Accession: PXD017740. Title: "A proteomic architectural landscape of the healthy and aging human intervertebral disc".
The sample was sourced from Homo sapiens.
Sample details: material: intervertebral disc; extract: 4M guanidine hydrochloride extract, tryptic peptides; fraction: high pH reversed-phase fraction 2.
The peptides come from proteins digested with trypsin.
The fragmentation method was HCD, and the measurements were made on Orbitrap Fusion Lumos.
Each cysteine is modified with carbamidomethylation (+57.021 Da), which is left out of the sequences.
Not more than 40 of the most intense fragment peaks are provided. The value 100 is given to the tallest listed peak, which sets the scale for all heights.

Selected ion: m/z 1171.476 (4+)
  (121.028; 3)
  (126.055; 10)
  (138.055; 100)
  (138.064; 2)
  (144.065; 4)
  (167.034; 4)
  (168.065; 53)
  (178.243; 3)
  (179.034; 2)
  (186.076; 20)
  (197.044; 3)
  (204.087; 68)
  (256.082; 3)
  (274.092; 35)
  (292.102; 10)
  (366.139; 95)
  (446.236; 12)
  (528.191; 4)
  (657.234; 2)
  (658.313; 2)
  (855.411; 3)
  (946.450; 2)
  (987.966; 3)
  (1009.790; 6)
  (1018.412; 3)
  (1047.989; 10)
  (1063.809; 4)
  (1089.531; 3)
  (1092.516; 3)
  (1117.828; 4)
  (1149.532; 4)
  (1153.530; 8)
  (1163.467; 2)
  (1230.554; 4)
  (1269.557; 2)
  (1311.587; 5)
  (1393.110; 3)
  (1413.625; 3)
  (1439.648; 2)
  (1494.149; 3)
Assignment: no confident match